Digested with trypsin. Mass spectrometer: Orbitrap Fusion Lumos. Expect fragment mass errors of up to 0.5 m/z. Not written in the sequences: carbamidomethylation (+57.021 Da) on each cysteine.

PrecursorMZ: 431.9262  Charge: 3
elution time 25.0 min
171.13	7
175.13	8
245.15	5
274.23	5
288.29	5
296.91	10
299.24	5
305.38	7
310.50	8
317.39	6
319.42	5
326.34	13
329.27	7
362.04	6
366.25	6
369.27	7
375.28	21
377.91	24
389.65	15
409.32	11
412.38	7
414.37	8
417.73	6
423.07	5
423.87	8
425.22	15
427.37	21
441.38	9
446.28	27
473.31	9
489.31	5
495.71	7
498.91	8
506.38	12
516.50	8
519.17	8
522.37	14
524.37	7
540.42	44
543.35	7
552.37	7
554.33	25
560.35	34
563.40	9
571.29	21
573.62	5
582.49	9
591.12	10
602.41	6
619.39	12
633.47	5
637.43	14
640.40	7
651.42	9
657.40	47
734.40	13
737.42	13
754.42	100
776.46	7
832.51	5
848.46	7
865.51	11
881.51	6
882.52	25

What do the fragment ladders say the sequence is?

Neutral mass 1292.757 Da (precursor m/z 431.9262, 3+).

y series read C-terminus first; origin at water plus a proton (19.018):
y1 175.13: +156.11 = R
y2 274.23: +99.10 = V
y3 375.28: +101.05 = T
y4 446.28: +71.00 = A
y5 560.35: +114.07 = N
y6 657.40: +97.05 = P
y7 754.42: +97.02 = P
y8 882.52: +128.10 = K/Q
Mass difference, last y ion to MH+: 411.24 = an unread stretch

Reading the b ions from the N-terminus, with a proton (1.007) as the start:
b2 171.13: +170.12 = a gap, perhaps A + V, or G + L/I
b4 412.38: +241.25 = a gap, perhaps K/Q + L/I
b5 540.42: +128.04 = K/Q
b6 637.43: +97.01 = P
b7 734.40: +96.97 = P
b8 848.46: +114.06 = N

The steps fix [gap 170.12][gap 241.25](K/Q)PPNATVR, where a mass stands for residues that they leave open.

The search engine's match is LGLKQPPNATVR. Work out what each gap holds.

Gap 170.12 -> LG (170.106)
Gap 241.25 -> LK (241.179)
The whole peptide comes to 1292.756 Da, against 1292.757 measured.

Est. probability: 99%
Marked peaks: [(754.42, "y7"), (657.40, "y6"), (540.42, "b5"), (560.35, "y5"), (446.28, "y4"), (882.52, "y8"), (377.91, "y7++"), (375.28, "y3"), (522.37, "b5-H2O"), (637.43, "b6"), (734.40, "b7"), (737.42, "y7-NH3"), (619.39, "b6-H2O"), (865.51, "y8-NH3"), (591.12, "y11++"), (175.13, "y1"), (640.40, "y6-NH3"), (171.13, "b2"), (329.27, "y6++"), (412.38, "b4"), (543.35, "y5-NH3"), (848.46, "b8"), (274.23, "y2"), (319.42, "b6++")]